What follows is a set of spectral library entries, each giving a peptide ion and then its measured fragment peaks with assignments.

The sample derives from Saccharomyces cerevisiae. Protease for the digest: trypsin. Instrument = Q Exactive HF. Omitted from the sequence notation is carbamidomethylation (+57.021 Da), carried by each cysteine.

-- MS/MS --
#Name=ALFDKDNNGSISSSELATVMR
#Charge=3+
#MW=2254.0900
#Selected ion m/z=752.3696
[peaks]
155.118 : 3
157.133 : 76 = a2
171.113 : 5
173.128 : 21 = int. SI-CO
175.119 : 41 = y1
185.128 : 34 = b2
189.087 : 10 = int. SE-CO
197.128 : 9
201.123 : 15 = int. SI
215.139 : 8 = int. EL-CO
217.082 : 11 = int. SE
226.118 : 7
229.118 : 3
233.164 : 8
240.134 : 5
243.133 : 7 = int. EL
244.128 : 10 = int. DK
254.149 : 9
268.165 : 5
270.144 : 6
277.118 : 9
284.160 : 9
287.176 : 3
289.133 : 26 = y2-NH3
306.159 : 17 = y2
309.155 : 5
312.154 : 3 = int. SEL-H2O
330.165 : 9 = int. SEL
341.181 : 6
355.125 : 6
359.192 : 13
367.233 : 3
373.134 : 6
388.200 : 7 = y3-NH3
391.145 : 3 = int. SSSE
405.227 : 19 = y3
413.167 : 10
447.223 : 6 = b4
506.275 : 50 = y4
559.302 : 5 = y5-H2O
577.312 : 79 = y5
581.234 : 6
599.239 : 5
690.398 : 68 = y6
696.256 : 3
713.281 : 6
734.309 : 3
791.334 : 8
801.428 : 6 = y7-H2O
819.439 : 35 = y7
843.327 : 12
860.351 : 8
878.362 : 7
888.457 : 6 = y8-H2O
906.471 : 52 = y8
976.487 : 3
993.504 : 60 = y9
1010.422 : 3
1027.449 : 11
1044.497 : 15
1062.506 : 15
1080.535 : 100 = y10
1193.621 : 16 = y11
1280.644 : 5 = y12
Probability correct: 99%

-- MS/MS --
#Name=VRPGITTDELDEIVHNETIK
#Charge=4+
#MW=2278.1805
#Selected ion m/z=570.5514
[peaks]
171.076 : 3
181.060 : 4
185.165 : 11
189.087 : 3
197.128 : 10
199.108 : 26
213.160 : 11
217.082 : 19
225.123 : 4
227.102 : 67
237.134 : 4 = y4-NH3^2
239.150 : 40 = b2-NH3
242.150 : 5
243.134 : 26
245.077 : 28
248.173 : 6
249.159 : 21
252.109 : 7
256.177 : 17 = b2
260.197 : 4 = y2
261.144 : 8
268.165 : 3 = int. PGI
277.154 : 12
282.108 : 2
295.129 : 16
300.119 : 2
312.155 : 3
327.130 : 6
340.186 : 8
346.125 : 3 = int. TDE
351.202 : 5
358.197 : 100
361.244 : 3 = y3
363.141 : 4 = int. HNE-H2O
371.198 : 5 = y6^2
381.151 : 4 = int. HNE
382.255 : 5 = a4
393.223 : 2 = b4-NH3
410.250 : 21 = b4
440.214 : 2
464.189 : 6
480.220 : 3 = int. VHNE
482.200 : 4 = int. HNET
490.287 : 3 = y4
495.340 : 34 = a5
523.335 : 22 = b5
563.257 : 3
577.275 : 3
580.353 : 3
594.289 : 2
595.285 : 4
596.387 : 5 = a6
599.310 : 4 = b11^2
604.330 : 11 = y5
606.372 : 12 = b6-H2O
624.382 : 8 = b6
676.339 : 4
694.351 : 4
723.377 : 3 = y6-H2O
741.388 : 19 = y6
840.457 : 24 = b8
953.543 : 5 = y8
969.498 : 3 = b9
1197.609 : 5 = b11
Probability correct: 99%

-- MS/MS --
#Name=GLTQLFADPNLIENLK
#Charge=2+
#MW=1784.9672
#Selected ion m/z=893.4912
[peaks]
126.294 : 5
129.103 : 14 = y1-H2O
132.081 : 6
143.118 : 36 = a2
147.113 : 34 = y1
150.152 : 6
151.395 : 6
159.091 : 60
168.047 : 6
171.113 : 25 = b2
175.119 : 9
183.149 : 11
186.124 : 8
187.087 : 20
197.129 : 23
212.103 : 44
216.098 : 24
230.113 : 47
233.164 : 7
241.086 : 7
244.092 : 7
249.123 : 7
254.150 : 23 = b3-H2O
261.159 : 10
269.080 : 8
271.177 : 10
274.955 : 7
280.109 : 8
298.118 : 100
316.129 : 66
319.160 : 47
324.228 : 8
325.186 : 45 = int. PNL
343.197 : 12 = int. LTQ
357.176 : 7 = int. IEN
361.220 : 7
374.240 : 13 = y3
382.208 : 10 = b4-H2O
401.219 : 12
402.161 : 45
412.219 : 6
429.214 : 64
466.229 : 69
485.273 : 9 = y4-H2O
503.282 : 14 = y4
515.247 : 9
521.156 : 7
579.314 : 13
616.366 : 12 = y5
681.355 : 7 = int. PNLIEN
686.455 : 12
729.443 : 8
765.387 : 7
794.436 : 7
923.520 : 7 = y8-NH3
937.026 : 6
940.549 : 44 = y8
985.568 : 30
1052.293 : 8
1273.665 : 9
Probability correct: 99%

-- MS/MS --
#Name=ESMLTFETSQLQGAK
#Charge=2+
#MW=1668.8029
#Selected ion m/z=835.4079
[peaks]
120.081 : 30 = imm F
126.055 : 4
129.102 : 12 = y1-H2O
136.076 : 10
147.113 : 13 = y1
159.091 : 5
167.117 : 3
169.133 : 3
171.076 : 7
175.119 : 3
181.061 : 4
183.149 : 4
189.087 : 9 = a2
197.128 : 11
199.071 : 21 = b2-H2O
213.160 : 3
213.754 : 10
217.082 : 16 = b2
221.128 : 4
227.102 : 14
235.107 : 3
237.134 : 4
242.150 : 4
243.134 : 12
245.128 : 14
249.123 : 8
254.149 : 3
257.125 : 5 = int. QGA
261.143 : 3
275.171 : 11 = y3
283.143 : 4
284.160 : 4
296.124 : 10
304.112 : 3
310.139 : 4
312.101 : 5
317.145 : 3 = int. TSQ
329.181 : 3 = int. SQL
330.112 : 18 = b3-H2O
342.181 : 21
348.122 : 4 = b3
356.144 : 13
366.177 : 9
378.165 : 3 = int. TFE
385.218 : 4 = y4-H2O
386.203 : 12 = y4-NH3
403.230 : 4 = y4
408.191 : 8
443.192 : 4 = b4-H2O
477.249 : 5
487.241 : 10
488.244 : 16
505.244 : 15
516.314 : 14 = y5
523.217 : 9
526.235 : 3
540.247 : 16
620.271 : 38
637.297 : 100
731.401 : 8 = y7
832.450 : 10 = y8
961.493 : 10 = y9
1108.559 : 10 = y10
1209.616 : 5 = y11
Probability correct: 99%